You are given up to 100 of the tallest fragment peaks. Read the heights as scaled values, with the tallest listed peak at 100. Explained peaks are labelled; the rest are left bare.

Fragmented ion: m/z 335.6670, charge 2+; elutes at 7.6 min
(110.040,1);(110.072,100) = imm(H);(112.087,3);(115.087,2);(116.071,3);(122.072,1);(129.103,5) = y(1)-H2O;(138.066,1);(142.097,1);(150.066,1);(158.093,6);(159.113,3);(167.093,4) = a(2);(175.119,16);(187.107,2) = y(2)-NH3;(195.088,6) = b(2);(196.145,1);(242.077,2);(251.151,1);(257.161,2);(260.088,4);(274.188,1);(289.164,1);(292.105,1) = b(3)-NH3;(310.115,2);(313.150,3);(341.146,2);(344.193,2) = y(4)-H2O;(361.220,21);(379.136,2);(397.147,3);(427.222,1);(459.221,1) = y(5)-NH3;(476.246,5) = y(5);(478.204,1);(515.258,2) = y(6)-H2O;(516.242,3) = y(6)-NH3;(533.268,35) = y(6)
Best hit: HGNTGGK
Match confidence: 60%
Other possibilities: HNGTGGK - 10%; another sequence or form - 30%

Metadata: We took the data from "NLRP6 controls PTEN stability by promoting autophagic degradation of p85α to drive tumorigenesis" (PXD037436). The sample material stems from Homo sapiens. The sample: treatment: Flag-p85α plasmid transfection; extract: anti-Flag immunoprecipitation, SDS-PAGE in-gel digest. Enzyme used for proteolysis: trypsin. Instrument and fragmentation method: Q Exactive, HCD.